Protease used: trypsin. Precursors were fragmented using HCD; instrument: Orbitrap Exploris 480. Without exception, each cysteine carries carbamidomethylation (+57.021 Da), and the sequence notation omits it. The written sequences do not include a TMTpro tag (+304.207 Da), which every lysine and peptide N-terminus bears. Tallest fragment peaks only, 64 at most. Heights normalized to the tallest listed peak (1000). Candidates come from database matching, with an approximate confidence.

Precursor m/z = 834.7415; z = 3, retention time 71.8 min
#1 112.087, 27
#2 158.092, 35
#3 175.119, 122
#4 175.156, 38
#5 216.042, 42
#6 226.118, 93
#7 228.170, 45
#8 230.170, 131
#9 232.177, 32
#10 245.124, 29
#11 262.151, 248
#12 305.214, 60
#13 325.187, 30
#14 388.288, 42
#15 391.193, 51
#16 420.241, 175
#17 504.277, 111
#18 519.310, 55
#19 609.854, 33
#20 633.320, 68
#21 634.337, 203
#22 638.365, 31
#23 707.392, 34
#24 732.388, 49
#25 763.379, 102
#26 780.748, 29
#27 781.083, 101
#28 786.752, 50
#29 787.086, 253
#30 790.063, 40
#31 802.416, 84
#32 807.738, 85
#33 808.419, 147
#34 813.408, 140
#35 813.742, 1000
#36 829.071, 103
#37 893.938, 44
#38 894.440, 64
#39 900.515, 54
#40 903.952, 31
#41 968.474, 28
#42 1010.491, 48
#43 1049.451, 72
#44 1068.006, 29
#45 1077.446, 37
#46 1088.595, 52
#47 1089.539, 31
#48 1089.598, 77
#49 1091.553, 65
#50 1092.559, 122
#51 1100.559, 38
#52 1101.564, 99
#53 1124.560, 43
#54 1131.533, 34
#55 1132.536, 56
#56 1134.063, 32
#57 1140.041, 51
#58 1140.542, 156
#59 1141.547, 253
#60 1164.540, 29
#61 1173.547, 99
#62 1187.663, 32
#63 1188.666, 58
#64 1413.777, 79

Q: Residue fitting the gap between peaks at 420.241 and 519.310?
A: The gap equals 99.069 and corresponds to valine (V), which has a residue mass of 99.068.

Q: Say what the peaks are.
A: {"262.151": "y2", "634.337": "b3", "420.241": "b1", "813.408": "p-CH4SO+++", "175.119": "y1", "504.277": "y4", "829.071": "p-NH3+++", "763.379": "b4", "1049.451": "a6", "633.320": "y5", "305.214": "whole tag", "519.310": "b2", "391.193": "y3", "732.388": "y6", "216.042": "Y(ph) immonium", "1077.446": "b6", "158.092": "y1-NH3", "245.124": "y2-NH3", "112.087": "R-NH3 immonium"}

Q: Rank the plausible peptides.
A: DVDEAY(ph)M(ox)NKVELESR (confidence 99%)

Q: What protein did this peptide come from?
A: Keratin, type II cytoskeletal 8 (KRT8, P05787), residues 199 to 213.

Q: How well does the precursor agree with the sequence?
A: Compared with the calculated m/z (834.7408), the error amounts to +0.8 ppm.